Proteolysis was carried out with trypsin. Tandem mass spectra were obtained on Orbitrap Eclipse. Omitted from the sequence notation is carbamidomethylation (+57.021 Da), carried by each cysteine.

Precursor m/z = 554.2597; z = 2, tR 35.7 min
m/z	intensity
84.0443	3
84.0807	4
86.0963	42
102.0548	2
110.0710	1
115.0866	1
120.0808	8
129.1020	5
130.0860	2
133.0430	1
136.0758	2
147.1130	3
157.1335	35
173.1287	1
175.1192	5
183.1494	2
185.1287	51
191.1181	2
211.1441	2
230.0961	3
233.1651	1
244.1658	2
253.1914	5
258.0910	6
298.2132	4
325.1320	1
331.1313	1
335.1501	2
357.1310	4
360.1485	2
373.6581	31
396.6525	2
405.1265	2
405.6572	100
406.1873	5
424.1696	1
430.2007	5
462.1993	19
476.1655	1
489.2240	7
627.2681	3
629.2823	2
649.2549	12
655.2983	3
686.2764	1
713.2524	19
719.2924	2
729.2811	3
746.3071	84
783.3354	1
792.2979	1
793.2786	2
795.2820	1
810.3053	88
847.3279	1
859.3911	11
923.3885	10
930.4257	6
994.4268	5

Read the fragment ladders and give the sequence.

Charge 2+ and m/z 554.2597 put the neutral mass of the precursor at 1106.505 Da.

y ions: C-terminus first, starting mass water plus a proton (19.018):
y1 175.1192: +156.1014 = R
y2 335.1501: +160.0309 = C(+57.02)
y3 406.1873: +71.0372 = A
y5 713.2524: +307.0651 = perhaps C(+57.02) + M(+15.99) (order unknown)
y6 810.3053: +97.0529 = P
y7 923.3885: +113.0832 = L/I
y8 994.4268: +71.0383 = A
Remaining mass between the last y ion and MH+: 113.09 = L/I

The b ions, taken from the N-terminus, build up from a proton (1.007):
b2 185.1287: +184.1214 = perhaps A + L/I (order unknown)
b3 298.2132: +113.0845 = L/I

These steps get as far as LALP<gap 307.0651>ACR, leaving the gaps open. Mass does not tell L from I, so L stands for either.

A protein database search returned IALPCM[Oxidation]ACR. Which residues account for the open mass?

307.0651: C[Carbamidomethyl]M[Oxidation], 307.066 by calculation
Total: 1106.503 Da calculated, 1106.505 Da from the precursor.

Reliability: 99%
Peak assignments: 175.1192 = y1, 335.1501 = y2, 406.1873 = y3, 713.2524 = y5, 357.1310 = y5^2, 810.3053 = y6, 405.6572 = y6^2, 923.3885 = y7, 462.1993 = y7^2, 994.4268 = y8, 185.1287 = b2, 298.2132 = b3, 489.2240 = y4-CH4SO, 649.2549 = y5-CH4SO, 325.1320 = y5-CH4SO^2, 746.3071 = y6-CH4SO, 793.2786 = y6-NH3, 373.6581 = y6-CH4SO^2, 859.3911 = y7-CH4SO, 430.2007 = y7-CH4SO^2, 930.4257 = y8-CH4SO, 157.1335 = a2, 183.1494 = internal-LP-CO, 211.1441 = internal-LP, 230.0961 = internal-PC-CO, 258.0910 = internal-PC, 405.1265 = internal-PCM[Oxidation], 476.1655 = internal-PCM[Oxidation]A, 86.0963 = imm. L/I, 133.0430 = imm. C(cam)